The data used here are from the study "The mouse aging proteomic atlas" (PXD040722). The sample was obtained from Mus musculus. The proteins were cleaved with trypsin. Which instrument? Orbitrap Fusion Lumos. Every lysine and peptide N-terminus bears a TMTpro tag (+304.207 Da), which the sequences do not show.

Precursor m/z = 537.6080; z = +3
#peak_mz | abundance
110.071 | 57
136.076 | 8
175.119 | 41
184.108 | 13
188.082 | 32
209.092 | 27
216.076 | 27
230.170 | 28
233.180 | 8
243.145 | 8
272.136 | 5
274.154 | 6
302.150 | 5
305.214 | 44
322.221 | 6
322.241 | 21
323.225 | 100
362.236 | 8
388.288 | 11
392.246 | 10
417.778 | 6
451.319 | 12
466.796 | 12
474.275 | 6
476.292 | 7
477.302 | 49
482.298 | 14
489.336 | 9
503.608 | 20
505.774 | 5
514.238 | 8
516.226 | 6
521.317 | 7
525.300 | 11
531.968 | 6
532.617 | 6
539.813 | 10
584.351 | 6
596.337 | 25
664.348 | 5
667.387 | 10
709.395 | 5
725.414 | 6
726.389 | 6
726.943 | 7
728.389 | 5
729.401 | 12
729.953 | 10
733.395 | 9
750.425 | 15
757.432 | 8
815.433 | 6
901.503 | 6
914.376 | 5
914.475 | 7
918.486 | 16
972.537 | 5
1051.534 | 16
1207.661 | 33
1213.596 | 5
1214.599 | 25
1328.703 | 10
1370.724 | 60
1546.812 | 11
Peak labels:
175.119: y1 +R
584.351: y5
362.236: b1 +G
525.300: b2 +Y
596.337: b3 +A
733.395: b4 +H
514.238: b6^2 +M(+15.99)M(+15.99)
667.387: y6-CH4SO
110.071: immonium H
136.076: immonium Y
305.214: tag ion
Peptide matches:
* GYAHM(+15.99)M(+15.99)AIQPR | high
Mods: oxidation on M5 and oxidation on M6
Monoisotopic mass: 1609.8030 Da
Matched intensity: 23%
Protein: Laminin subunit alpha-5 (Lama5, Q61001)
Location: 910-920
Order taken from the database: A7-P10